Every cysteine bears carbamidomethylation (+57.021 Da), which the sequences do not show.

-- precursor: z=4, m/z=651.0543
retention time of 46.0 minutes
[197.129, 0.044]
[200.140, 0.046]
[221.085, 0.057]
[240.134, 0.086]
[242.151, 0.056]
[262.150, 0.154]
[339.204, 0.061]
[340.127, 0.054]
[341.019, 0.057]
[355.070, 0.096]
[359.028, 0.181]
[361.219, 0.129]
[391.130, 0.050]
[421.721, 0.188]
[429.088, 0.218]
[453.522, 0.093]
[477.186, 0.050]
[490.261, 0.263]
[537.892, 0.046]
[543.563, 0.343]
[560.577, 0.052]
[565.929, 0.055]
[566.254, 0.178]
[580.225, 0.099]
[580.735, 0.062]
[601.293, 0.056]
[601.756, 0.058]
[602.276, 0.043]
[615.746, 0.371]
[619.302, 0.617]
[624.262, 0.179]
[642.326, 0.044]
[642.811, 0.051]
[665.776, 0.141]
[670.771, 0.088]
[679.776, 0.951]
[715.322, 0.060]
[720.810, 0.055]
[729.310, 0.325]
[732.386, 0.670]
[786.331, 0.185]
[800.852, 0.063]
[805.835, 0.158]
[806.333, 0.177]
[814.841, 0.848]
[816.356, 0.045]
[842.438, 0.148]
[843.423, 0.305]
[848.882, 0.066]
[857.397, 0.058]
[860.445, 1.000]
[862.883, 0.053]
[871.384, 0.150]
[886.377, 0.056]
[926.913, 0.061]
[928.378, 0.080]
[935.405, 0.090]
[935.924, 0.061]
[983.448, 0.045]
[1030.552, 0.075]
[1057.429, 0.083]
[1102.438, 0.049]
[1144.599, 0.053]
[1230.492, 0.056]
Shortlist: {"DSHHQGSHSEGAQVNGIQLEEVSR": "secure"}
Chemical formula: C105H165N37O41 | Monoisotopic mass: 2600.1964 Da | Intensity explained: 76% | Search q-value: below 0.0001 | Observed mass: 2600.188 Da | Stretches of unproven order: D1-H3, Q5-E10, S23-R24
Explained peaks: 262.150 y2, 361.219 y3, 490.261 y4, 619.302 y5, 732.386 y6, 860.445 y7, 1030.552 y9, 1144.599 y10, 340.127 b3, 477.186 b4, 1102.438 b10, 580.225 b11 2+, 1230.492 b12, 615.746 b12 2+, 679.776 b13 2+, 453.522 b13 3+, 729.310 b14 2+, 786.331 b15 2+, 814.841 b16 2+, 543.563 b16 3+, 871.384 b17 2+, 935.405 b18 2+, 601.293 y5-H2O, 602.276 y5-NH3, 842.438 y7-H2O, 843.423 y7-NH3, 421.721 y7-H2O 2+, 670.771 b13-H2O 2+, 805.835 b16-H2O 2+, 806.333 b16-NH3 2+, 983.448 b19-NH3 2+, 242.151 internal IQ

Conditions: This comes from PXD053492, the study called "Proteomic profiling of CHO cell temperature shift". The sample analysed here came from Cricetulus griseus. Sample conditions: strain: CHO-K1 (monoclonal antibody producing); material: cells; medium: SFM-II; treatment: 37 °C (no shift). Proteolysis was carried out with trypsin. Note that the data were acquired on Orbitrap Eclipse with HCD fragmentation.